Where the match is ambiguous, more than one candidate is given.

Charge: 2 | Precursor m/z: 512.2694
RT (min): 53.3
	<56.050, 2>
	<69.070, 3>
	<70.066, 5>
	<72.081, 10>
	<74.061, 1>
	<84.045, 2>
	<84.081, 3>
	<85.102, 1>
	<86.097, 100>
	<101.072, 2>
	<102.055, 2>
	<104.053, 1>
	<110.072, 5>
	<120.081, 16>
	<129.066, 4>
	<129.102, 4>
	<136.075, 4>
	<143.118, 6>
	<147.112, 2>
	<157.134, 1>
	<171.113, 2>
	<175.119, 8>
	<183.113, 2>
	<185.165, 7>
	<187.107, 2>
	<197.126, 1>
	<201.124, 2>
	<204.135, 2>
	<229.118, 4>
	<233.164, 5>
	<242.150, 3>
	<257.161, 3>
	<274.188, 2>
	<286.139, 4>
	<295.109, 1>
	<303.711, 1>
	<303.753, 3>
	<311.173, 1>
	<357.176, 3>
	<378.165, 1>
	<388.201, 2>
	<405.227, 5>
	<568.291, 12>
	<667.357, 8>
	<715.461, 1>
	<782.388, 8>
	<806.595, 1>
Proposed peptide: AGIDVYMVR (0.99)
Error: +2.3 ppm | Bonds covered: 7 of 8 | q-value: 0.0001 | From protein: Broad specificity phosphatase PhoE (PhoE) (FTRO_0060940, A0A3F3H0P5) | Position in protein: 2-10 | Precursor neutral mass: 1022.524 Da | Order not fixed by the main ion series: A1-G2
Peak identities: Imm-V = 72.081; Imm-L/I = 86.097; a2 = 101.072; Imm-M = 104.053; b2 = 129.066; Imm-Y = 136.075; int. GI-CO = 143.118; int. GI = 171.113; y1 = 175.119; int. ID-CO = 201.124; int. ID = 229.118; b3 = 242.150; y2-NH3 = 257.161; y2 = 274.188; int. GID = 286.139; int. YM = 295.109; b4 = 357.176; int. DVY = 378.165; y3-NH3 = 388.201; y3 = 405.227; y4 = 568.291; y5 = 667.357; y6 = 782.388

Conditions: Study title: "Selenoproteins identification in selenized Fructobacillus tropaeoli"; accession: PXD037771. Sampled organism(s): Fructobacillus tropaeoli. Recorded for this sample: strain: CRL 2034; material: cell-free extract; medium: MRSf; time: 24 h growth; extract: size-exclusion chromatography selenium peak fraction, trypsin digest. Cleavage enzyme: trypsin. Acquired on Q Exactive HF with HCD.